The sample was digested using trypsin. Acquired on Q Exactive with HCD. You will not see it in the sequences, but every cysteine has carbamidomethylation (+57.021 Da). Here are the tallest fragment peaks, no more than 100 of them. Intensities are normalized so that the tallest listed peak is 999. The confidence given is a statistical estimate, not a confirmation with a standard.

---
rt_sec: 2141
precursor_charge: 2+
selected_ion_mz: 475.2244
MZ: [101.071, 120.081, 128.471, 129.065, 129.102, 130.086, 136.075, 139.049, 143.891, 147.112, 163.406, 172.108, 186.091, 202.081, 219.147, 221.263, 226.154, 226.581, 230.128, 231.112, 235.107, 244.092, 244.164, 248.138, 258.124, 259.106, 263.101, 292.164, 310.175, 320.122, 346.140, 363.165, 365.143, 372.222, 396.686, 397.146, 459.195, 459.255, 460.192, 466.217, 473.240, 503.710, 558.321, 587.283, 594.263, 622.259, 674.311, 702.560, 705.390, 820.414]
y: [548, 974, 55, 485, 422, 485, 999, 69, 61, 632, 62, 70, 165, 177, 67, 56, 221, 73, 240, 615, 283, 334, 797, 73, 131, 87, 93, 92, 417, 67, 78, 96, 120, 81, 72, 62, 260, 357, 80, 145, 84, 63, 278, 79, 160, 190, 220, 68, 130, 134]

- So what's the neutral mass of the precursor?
  Using (m/z − 1.00728) × 2, the mass is 948.434 Da.

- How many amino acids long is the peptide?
  It contains 7 residues.

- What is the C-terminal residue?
  Lysine, written K.

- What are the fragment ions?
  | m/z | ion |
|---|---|
| 147.11 | y1 |
| 310.18 | y2 |
| 473.24 | y3 |
| 587.28 | y4 |
| 674.31 | y5 |
| 363.17 | b3 |
| 129.10 | y1-H2O |
| 130.09 | y1-NH3 |
| 292.16 | y2-H2O |
| 258.12 | b2-H2O |
| 259.11 | b2-NH3 |
| 346.14 | b3-NH3 |
| 459.20 | b4-H2O |
| 622.26 | b5-H2O |
| 101.07 | a1 |
| 248.14 | a2 |
| 466.22 | prec-H2O++ |
| 202.08 | int(SN) |
| 235.11 | int(FS) |
| 365.14 | int(SNY) |
| 120.08 | Imm-F |
| 136.08 | Imm-Y |

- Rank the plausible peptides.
  QFSNYYK [almost certain]

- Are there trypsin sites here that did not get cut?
  None were missed.

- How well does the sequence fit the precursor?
  Expected m/z 475.2243; deviation +0.1 ppm.